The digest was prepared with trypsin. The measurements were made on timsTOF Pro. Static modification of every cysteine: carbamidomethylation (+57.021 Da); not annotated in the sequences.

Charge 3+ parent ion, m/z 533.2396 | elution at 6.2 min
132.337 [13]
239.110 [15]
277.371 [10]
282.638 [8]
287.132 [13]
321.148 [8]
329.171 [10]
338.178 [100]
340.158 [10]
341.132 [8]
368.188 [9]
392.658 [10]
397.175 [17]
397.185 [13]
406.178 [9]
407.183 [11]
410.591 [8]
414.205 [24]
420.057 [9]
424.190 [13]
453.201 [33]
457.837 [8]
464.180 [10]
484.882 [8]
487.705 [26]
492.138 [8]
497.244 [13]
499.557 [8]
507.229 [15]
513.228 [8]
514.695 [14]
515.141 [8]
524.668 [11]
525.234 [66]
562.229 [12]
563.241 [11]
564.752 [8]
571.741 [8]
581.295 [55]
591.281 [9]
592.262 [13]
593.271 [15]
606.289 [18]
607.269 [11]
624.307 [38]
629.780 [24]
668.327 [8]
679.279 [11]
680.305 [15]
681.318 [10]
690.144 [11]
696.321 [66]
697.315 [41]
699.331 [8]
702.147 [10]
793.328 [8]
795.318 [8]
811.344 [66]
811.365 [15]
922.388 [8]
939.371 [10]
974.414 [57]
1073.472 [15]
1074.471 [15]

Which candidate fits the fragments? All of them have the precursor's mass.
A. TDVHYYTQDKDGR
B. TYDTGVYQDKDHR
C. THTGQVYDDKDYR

Candidate C, THTGQVYDDKDYR.

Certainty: near certain, 99%
Peak identities: y2 338.178; b5 525.234; y6 811.344; y5 696.321; y7 974.414; y4 581.295; b6 624.307; y3 453.201; y7(2+) 487.705; y10(2+) 629.780; b6-H2O 606.289; y6-H2O(2+) 397.175; b2 239.110; y8 13C 1074.471; y11(2+) 680.305; b5-H2O 507.229; y8 1073.472; int. TGQ 287.132; y9-H2O(2+) 592.262; int. HTGQ 424.190; b4 397.185; a5 497.244; b6-NH3 607.269; b3 340.158; y6(2+) 406.178; b10-NH3(2+) 564.752; y12(3+) 499.557; y6-H2O 793.328; y2-NH3 321.148; y4-NH3(2+) 282.638